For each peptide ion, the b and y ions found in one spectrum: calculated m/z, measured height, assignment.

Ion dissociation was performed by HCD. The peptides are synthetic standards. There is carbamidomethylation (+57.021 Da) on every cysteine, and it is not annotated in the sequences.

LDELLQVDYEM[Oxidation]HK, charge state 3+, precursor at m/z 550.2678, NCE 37
147.113 7 y1
229.118 56 b2
284.172 32 y2
358.161 100 b3
362.160 6 y5^2+
419.674 4 y6^2+
431.207 21 y3
469.208 4 y7^2+
471.245 32 b4
533.237 4 y8^2+
560.250 15 y4
584.329 6 b5
589.779 5 y9^2+
712.388 2 b6
723.313 28 y5
838.340 46 y6
937.408 38 y7
1065.467 12 y8
1178.551 6 y9

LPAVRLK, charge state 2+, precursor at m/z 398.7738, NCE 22
211.144 5 b2
293.705 2 y5^2+
342.232 100 y6^2+
515.366 3 y4
586.404 18 y5
683.456 15 y6

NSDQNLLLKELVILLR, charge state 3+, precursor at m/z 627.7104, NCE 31
175.119 23 y1
202.082 38 b2
288.203 19 y2
317.109 4 b3
401.287 50 y3
445.168 3 b4
492.334 30 y8^2+
514.371 100 y4
548.876 15 y9^2+
578.304 4 b10^2+
605.418 19 y10^2+
613.440 90 y5
661.960 21 y11^2+
672.295 7 b6
718.982 40 y12^2+
726.524 51 y6
783.011 39 y13^2+
785.379 2 b7
840.525 93 y14^2+
855.566 84 y7
884.041 61 y15^2+
983.661 47 y8
1096.745 39 y9
1155.600 10 b10
1209.829 25 y10
1268.684 3 b11

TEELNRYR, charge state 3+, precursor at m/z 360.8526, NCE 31
175.119 28 y1
231.098 18 b2
247.645 3 y3^2+
304.667 13 y4^2+
338.182 18 y2
361.209 62 y5^2+
425.730 100 y6^2+
490.251 79 y7^2+
608.326 2 y4